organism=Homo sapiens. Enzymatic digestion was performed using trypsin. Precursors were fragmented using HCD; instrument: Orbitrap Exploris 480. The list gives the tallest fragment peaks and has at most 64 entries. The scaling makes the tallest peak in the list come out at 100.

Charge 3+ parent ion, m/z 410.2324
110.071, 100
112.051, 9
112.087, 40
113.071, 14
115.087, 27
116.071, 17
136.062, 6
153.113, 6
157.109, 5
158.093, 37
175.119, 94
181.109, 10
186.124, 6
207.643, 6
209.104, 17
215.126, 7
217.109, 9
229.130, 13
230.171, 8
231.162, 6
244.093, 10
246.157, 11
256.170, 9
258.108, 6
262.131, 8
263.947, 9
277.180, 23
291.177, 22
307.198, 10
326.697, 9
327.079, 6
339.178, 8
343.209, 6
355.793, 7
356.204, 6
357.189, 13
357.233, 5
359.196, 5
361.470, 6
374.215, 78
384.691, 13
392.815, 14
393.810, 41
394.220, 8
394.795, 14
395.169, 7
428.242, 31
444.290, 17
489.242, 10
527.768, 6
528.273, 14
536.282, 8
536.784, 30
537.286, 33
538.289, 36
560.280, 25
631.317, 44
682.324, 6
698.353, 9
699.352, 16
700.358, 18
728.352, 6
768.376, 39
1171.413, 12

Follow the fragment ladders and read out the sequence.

From precursor m/z 410.2324 and charge 3+, the neutral mass comes to 1227.675 Da.

From the C-terminus, the y series, with water plus one proton (19.018) as its origin:
y1 175.119: +156.101 = R
y2 246.157: +71.038 = A
y3 374.215: +128.058 = Q
y4 489.242: +115.027 = D
y5 560.280: +71.038 = A
y6 631.317: +71.037 = A
y7 768.376: +137.059 = H
From the final y ion to the full peptide (MH+): 460.31 = R with the terminal +304.21

Peptide: (+304.21)-RHAADQAR | calculated mass: 1227.676 Da.

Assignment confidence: 99%
Peak labels: 110.071 [immonium H]; 175.119 [y1]; 374.215 [y3]; 631.317 [y6]; 112.087 [immonium R-NH3]; 768.376 [y7]; 158.093 [y1-NH3]; 428.242 [b5(2+)]; 560.280 [y5]; 291.177 [b2-NH3(2+)]; 209.104 [internal HA]; 229.130 [y2-NH3]; 357.189 [y3-NH3]; 384.691 [y7(2+)]; 246.157 [y2]; 489.242 [y4]; 244.093 [internal DQ]; 181.109 [internal HA-CO]; 326.697 [b3-NH3(2+)]; 395.169 [internal HAAD]; 231.162 [b1(2+)]; 258.108 [internal AAD]; 356.204 [y3-H2O]; 157.109 [y1-H2O]